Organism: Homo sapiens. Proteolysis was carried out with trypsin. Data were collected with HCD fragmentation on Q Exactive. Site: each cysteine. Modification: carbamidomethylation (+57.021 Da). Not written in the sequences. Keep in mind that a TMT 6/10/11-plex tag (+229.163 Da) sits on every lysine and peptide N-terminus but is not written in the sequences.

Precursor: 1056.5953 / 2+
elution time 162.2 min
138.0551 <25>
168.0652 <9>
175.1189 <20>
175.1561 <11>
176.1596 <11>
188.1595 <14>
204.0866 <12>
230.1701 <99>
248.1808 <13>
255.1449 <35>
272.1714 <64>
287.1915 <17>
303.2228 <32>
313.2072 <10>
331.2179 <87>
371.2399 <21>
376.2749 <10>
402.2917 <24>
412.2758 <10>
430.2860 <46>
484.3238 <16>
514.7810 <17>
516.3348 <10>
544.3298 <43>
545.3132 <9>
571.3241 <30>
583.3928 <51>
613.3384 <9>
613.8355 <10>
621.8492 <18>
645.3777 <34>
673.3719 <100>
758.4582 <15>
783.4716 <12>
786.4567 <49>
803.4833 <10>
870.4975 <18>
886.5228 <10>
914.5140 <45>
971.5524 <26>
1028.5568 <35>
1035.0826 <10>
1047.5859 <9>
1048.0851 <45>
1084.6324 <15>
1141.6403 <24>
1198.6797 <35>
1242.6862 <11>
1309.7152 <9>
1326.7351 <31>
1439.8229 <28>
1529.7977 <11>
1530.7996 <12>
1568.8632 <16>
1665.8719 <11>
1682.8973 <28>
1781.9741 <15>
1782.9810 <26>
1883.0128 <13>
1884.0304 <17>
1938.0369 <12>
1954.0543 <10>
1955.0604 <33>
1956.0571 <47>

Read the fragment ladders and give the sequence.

The precursor m/z of 1056.5953 at charge 2+ translates to a neutral mass of 2111.176 Da.

Reading from the C-terminal end, the y series starts at water plus a proton (19.018):
y1 175.1189: +156.1011 = R
y2 272.1714: +97.0525 = P
y3 371.2399: +99.0685 = V
y4 484.3238: +113.0839 = L/I
y5 583.3928: +99.0690 = V
y7 783.4716: +200.0788 = a gap consistent with A + E
y8 870.4975: +87.0259 = S
y9 971.5524: +101.0549 = T
y10 1084.6324: +113.0800 = L/I
y11 1198.6797: +114.0473 = N
y12 1326.7351: +128.0554 = Q
y13 1439.8229: +113.0878 = L/I
y14 1568.8632: +129.0403 = E
y15 1682.8973: +114.0341 = N
y16 1781.9741: +99.0768 = V
What remains between the final y ion and the whole peptide (MH+)? 330.21 = T with the terminal +229.16

b ions in order from the N-terminus, measured from a proton (1.007):
b1 331.2179: +330.2106 = T with the terminal +229.16
b2 430.2860: +99.0681 = V
b3 544.3298: +114.0438 = N
b4 673.3719: +129.0421 = E
b5 786.4567: +113.0848 = L/I
b6 914.5140: +128.0573 = Q
b7 1028.5568: +114.0428 = N
b8 1141.6403: +113.0835 = L/I
b9 1242.6862: +101.0459 = T
b(n) 1529.7977: +287.1115 = a gap consistent with T + W

That gives TVNELQNLTS<200.0788>VLVPR; these steps do not settle the rest. Leu and Ile weigh the same, so both are written L.

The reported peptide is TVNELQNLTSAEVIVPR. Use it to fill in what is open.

200.0788 = AE (calculated 200.080)
Peptide mass: 2111.179 Da (calculated).

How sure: firm, 99%
Annotated peaks: 175.12: y1 | 230.17: tag ion | 255.14: y2-NH3 | 272.17: y2 | 303.22: a1 | 331.22: b1 | 371.24: y3 | 402.29: a2 | 412.28: b2-H2O | 430.29: b2 | 484.32: y4 | 516.33: a3 | 544.33: b3 | 583.39: y5 | 645.38: a4 | 673.37: b4 | 758.46: a5 | 783.47: y7 | 786.46: b5 | 870.50: y8 | 886.52: a6 | 914.51: b6 | 971.55: y9 | 1028.56: b7 | 1047.59: precursor-H2O^2+ | 1048.09: precursor-NH3^2+ | 1084.63: y10 | 1141.64: b8 | 1198.68: y11 | 1242.69: b9 | 1309.72: y12-NH3 | 1326.74: y12 | 1439.82: y13 | 1529.80: b12 | 1530.80: b12 isotope | 1568.86: y14 | 1665.87: y15-NH3 | 1682.90: y15 | 1781.97: y16 | 1782.98: y16 isotope